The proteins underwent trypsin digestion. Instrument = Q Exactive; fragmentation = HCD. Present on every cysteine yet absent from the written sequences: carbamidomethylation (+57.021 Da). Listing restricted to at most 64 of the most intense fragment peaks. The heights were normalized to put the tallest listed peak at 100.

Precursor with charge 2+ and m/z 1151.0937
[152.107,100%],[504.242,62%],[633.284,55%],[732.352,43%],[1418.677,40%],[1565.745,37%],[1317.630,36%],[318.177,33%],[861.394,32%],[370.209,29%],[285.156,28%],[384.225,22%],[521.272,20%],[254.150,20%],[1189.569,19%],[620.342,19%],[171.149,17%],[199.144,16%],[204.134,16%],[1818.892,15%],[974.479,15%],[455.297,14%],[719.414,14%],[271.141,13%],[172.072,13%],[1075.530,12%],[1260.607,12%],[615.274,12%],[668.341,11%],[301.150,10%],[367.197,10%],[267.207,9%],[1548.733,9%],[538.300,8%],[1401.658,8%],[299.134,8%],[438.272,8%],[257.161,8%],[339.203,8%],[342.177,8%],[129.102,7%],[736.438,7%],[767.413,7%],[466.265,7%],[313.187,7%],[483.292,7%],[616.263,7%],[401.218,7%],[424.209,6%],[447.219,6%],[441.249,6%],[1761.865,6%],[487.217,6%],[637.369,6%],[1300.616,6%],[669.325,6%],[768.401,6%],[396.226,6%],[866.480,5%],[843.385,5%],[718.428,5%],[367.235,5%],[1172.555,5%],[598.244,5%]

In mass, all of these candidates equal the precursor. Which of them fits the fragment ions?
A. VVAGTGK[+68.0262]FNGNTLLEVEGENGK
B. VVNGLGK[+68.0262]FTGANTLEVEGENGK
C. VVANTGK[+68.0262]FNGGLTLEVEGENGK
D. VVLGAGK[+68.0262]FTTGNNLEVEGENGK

B = VVNGLGK[+68.0262]FTGANTLEVEGENGK. The b and y ion matches total 9 for A, 21 for B, 11 for C and 9 for D.

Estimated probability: 0.99
Ions assigned: 504.24 y5, 633.28 y6, 732.35 y7, 1418.68 y14, 1565.75 y15, 1317.63 y13, 318.18 y3, 861.39 y8, 370.21 b4, 285.16 internal NGL, 384.23 internal VNGL, 254.15 internal GK[+68.0262], 1189.57 y11, 171.15 a2, 199.14 b2, 204.13 y2, 1818.89 y17, 974.48 y9, 455.30 a5, 719.41 b7-NH3, 271.14 internal VNG, 172.07 internal NG, 1075.53 y10, 1260.61 y12, 615.27 y6-H2O, 301.15 y3-NH3, 1401.66 y14-NH3, 342.18 internal NGLG, 129.10 y1-H2O, 736.44 b7, 466.27 b5-NH3, 313.19 b3, 483.29 b5, 616.26 y6-NH3, 401.22 internal GK[+68.0262]F, 447.22 y4, 1761.87 y16, 487.22 y5-NH3, 866.48 b8-NH3, 843.39 y8-H2O, 718.43 b7-H2O, 367.24 internal LGK[+68.0262]